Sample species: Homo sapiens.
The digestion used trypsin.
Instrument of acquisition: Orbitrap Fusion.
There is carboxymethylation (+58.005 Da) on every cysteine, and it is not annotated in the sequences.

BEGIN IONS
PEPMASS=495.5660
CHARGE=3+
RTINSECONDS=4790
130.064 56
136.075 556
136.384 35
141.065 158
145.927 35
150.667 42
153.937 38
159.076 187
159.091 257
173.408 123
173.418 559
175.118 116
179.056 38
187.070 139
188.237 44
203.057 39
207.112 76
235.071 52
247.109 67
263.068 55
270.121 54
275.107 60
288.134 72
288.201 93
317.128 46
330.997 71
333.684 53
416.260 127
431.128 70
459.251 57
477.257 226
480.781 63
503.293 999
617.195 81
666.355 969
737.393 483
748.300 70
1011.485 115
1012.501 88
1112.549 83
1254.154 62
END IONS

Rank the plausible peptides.
GEWTCIAYSQLR
Conf.: 99%

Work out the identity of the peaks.
m/z 175.12: y1
m/z 288.20: y2
m/z 416.26: y3
m/z 503.29: y4
m/z 666.36: y5
m/z 333.68: y5++
m/z 737.39: y6
m/z 1011.49: y8
m/z 1112.55: y9
m/z 187.07: b2
m/z 748.30: b6
m/z 617.20: b5-H2O
m/z 159.08: a2
m/z 247.11: int. CI-CO
m/z 263.07: int. TC
m/z 270.12: int. WT-H2O
m/z 275.11: int. CI
m/z 288.13: int. WT
m/z 136.08: imm. Y
m/z 159.09: imm. W

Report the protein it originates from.
Fibronectin (FN1, P02751), residues 504 to 515.

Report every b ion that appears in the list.
b2 and b6.